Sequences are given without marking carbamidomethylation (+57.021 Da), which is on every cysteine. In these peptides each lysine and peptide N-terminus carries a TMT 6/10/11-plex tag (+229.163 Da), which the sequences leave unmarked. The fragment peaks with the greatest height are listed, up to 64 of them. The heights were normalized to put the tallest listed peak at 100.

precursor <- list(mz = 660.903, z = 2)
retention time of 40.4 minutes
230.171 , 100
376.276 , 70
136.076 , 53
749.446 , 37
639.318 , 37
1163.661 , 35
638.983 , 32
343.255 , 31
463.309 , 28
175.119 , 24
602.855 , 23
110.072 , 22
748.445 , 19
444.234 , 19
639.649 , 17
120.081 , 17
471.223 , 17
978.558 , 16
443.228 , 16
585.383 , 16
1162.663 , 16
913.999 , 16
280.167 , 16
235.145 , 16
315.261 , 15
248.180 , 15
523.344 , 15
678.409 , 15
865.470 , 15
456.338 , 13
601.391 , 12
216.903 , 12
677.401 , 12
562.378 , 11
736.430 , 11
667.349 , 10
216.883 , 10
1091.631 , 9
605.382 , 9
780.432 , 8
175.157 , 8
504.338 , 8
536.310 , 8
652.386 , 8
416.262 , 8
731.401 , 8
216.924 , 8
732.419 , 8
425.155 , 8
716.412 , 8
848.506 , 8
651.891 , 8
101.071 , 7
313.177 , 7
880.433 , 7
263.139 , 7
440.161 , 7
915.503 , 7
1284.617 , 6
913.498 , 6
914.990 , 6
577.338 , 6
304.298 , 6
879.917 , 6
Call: LLEMTQK, probability 99%
Molecular formula: C53[13C]8H107N11[15N]2O16S
Monoisotopic mass: 1319.7889 Da
Cleavages seen: 6 of 6
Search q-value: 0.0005
Protein match: MIA SH3 domain ER export factor 3 (Mia3, A0ABK0LMS4)
Residues: 1692-1698
Observed mass: 1319.791 Da
Residues the ladder does not order: none
Fragment annotation: {"intact tag": 230.171, "y(1)": 376.276, "b(1)": 343.255, "y(6)": 978.558, "b(3)": 585.383, "a(1)": 315.261, "y(5)": 865.470, "b(2)": 456.338, "y(4)": 736.430, "y(3)": 605.382, "y(2)": 504.338, "precursor-NH3^2": 652.386, "b(4)": 716.412, "precursor-H2O^2": 651.891, "immonium Q": 101.071}

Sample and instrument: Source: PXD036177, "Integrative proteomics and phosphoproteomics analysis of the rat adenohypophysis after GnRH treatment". The sample material stems from Rattus norvegicus. Digest: trypsin. Fragment spectra were generated by HCD and measured on Q Exactive HF.